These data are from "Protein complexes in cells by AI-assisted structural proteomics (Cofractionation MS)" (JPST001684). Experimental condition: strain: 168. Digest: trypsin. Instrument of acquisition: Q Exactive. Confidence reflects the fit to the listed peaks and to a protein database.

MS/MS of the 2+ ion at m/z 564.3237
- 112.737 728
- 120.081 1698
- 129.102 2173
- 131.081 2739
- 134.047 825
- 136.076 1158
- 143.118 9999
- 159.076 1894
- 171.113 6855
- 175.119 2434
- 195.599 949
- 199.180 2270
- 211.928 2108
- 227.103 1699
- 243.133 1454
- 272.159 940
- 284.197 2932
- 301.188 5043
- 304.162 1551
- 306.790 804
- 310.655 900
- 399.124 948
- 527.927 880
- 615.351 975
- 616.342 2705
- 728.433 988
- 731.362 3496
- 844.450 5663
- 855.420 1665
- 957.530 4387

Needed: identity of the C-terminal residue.
R (arginine).

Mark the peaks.
y1 at 175.119, y5 at 616.342, y6 at 731.362, y7 at 844.450, y8 at 957.530, b2 at 171.113, b3 at 284.197, a2 at 143.118

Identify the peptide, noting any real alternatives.
AVILDEQAIR
Estimated confidence: near certain
Other possibilities: -